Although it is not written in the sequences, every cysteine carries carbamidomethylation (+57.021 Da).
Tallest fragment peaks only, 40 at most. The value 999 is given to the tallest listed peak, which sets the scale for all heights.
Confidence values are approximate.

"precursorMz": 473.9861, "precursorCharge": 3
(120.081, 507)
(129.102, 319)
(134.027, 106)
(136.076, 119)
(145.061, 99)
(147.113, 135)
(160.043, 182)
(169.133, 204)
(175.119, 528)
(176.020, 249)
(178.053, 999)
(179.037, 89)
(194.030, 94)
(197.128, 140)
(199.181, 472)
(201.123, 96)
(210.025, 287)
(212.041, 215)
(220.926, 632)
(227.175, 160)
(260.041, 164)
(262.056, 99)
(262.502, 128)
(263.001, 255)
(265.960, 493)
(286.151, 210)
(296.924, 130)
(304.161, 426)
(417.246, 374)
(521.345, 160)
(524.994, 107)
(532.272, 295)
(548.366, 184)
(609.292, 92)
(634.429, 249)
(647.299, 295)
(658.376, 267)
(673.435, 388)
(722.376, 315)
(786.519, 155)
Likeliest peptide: KPVPVLLGSLLKR
Conf.: 90%
Modifications: none; Molecular formula: C67H122N18O15; Calculated monoisotopic mass: 1418.9337 Da; Intensity explained: 16%; From protein: NACHT, LRR and PYD domains-containing protein 7 (NLRP7, Q8WX94); Residues: 277-289; Precursor neutral mass: 1418.936 Da
Assigned peaks:
175.119	y1
673.435	y6
786.519	y7
548.366	y10 2+
521.345	b5
634.429	b6

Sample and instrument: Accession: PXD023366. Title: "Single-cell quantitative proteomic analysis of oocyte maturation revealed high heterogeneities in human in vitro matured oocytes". Derived from Homo sapiens. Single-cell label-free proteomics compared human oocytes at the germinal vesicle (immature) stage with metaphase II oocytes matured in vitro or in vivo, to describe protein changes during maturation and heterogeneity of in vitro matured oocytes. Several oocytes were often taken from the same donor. Sample conditions: material: oocyte (single cell); time: germinal vesicle stage; treatment: none (immature). Cleaved with trypsin. These are HCD spectra acquired on Q Exactive HF.